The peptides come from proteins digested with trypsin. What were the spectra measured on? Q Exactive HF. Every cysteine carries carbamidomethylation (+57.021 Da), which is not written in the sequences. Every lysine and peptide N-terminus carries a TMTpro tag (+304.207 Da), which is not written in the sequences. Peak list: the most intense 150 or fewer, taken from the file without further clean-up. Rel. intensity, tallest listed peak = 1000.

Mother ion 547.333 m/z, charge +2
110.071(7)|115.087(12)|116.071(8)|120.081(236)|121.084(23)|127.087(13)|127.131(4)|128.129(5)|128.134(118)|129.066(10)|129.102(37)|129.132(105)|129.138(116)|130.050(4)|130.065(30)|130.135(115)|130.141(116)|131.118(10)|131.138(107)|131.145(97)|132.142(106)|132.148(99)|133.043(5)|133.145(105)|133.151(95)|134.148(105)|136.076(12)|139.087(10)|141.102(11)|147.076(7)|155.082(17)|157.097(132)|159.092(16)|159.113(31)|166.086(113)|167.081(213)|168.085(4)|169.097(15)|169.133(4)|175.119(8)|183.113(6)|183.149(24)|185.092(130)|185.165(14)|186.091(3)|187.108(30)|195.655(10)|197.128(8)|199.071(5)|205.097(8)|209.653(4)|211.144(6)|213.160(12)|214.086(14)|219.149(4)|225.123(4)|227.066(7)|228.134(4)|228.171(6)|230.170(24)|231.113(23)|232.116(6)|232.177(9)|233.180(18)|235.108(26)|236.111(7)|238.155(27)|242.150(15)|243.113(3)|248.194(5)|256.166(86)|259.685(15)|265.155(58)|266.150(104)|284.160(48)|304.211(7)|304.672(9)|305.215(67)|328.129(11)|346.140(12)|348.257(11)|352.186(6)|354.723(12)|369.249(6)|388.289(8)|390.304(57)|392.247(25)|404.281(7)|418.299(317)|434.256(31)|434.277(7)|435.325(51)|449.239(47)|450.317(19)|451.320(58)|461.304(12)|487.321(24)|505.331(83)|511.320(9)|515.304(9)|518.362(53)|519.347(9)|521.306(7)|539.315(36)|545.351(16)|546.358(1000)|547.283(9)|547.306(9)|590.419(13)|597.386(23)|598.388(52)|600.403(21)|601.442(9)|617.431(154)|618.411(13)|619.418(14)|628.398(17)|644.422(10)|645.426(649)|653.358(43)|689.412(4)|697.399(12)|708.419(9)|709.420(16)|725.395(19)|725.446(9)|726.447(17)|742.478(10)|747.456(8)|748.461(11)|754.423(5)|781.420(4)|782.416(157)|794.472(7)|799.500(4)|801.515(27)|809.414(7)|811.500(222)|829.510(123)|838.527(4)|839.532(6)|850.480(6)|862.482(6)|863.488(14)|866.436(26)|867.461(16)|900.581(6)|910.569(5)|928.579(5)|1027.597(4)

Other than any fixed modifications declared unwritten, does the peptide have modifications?
None.

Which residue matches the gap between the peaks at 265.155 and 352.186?
The observed gap, 87.031, agrees with the residue mass of serine (S), 87.032.

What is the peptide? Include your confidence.
1. LQVPSVF (fairly confident, 85%)
2. other (doubtful, 15%)

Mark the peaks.
  645.426 b3
  418.299 b1
  120.081 imm F
  811.500 b5-H2O
  167.081 internal PS-H2O
  617.431 a3
  157.097 internal PS-CO
  185.092 internal PS
  829.510 b5
  128.134 reporter ion
  129.138 reporter ion
  130.141 reporter ion
  130.135 reporter ion
  166.086 y1
  131.138 reporter ion
  132.142 reporter ion
  134.148 reporter ion
  129.132 reporter ion
  133.145 reporter ion
  266.150 internal VPS-H2O
  132.148 reporter ion
  131.145 reporter ion
  133.151 reporter ion
  305.215 intact tag
  265.155 y2
  390.304 a1
  518.362 a2
  284.160 internal VPS
  449.239 y4
  159.113 internal SV-CO
  187.108 internal SV
  801.515 a5
  121.084 imm F isotope
  628.398 b3-NH3
  169.097 internal SV-H2O
  742.478 b4
  725.446 b4-NH3
  197.128 internal VP
  900.581 a6
  352.186 y3
  910.569 b6-H2O
  928.579 b6
  128.129 reporter ion
  169.133 internal VP-CO
  127.131 reporter ion
  228.134 internal QV
  168.085 internal PS-H2O isotope

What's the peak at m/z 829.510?
The signal at m/z 829.510 is annotated b5: the first 5 residues (LQVPS), charge 1+.

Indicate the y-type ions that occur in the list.
y1, y2, y3 and y4.

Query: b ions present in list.
b1, b3, b4, b5 and b6.